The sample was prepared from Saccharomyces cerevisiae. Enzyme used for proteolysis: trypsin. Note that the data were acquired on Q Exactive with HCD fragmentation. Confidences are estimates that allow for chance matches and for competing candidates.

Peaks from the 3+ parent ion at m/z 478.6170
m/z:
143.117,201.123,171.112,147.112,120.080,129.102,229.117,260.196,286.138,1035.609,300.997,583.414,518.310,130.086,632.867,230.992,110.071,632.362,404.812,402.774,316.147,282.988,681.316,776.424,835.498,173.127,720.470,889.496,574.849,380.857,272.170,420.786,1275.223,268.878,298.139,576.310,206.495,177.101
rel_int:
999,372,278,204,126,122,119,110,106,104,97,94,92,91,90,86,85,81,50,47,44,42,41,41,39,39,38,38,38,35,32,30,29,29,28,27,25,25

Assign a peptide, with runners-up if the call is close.
GLDLSLDHPLIIK
Chance of being right: 0.99

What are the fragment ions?
147.112 [y1 +K]; 260.196 [y2 +I]; 583.414 [y5 +PLI]; 720.470 [y6 +H]; 835.498 [y7 +D]; 1035.609 [y9 +SL]; 518.310 [y9++]; 574.849 [y10++ +L]; 632.362 [y11++ +D]; 171.112 [b2 +GL]; 286.138 [b3 +D]; 129.102 [y1-H2O]; 130.086 [y1-NH3]; 143.117 [a2]; 173.127 [int. LS-CO]; 201.123 [int. LS]; 229.117 [int. LD]; 298.139 [int. DLS-H2O]; 316.147 [int. DLS]; 110.071 [immonium H]; 632.867 [y11++ isotope]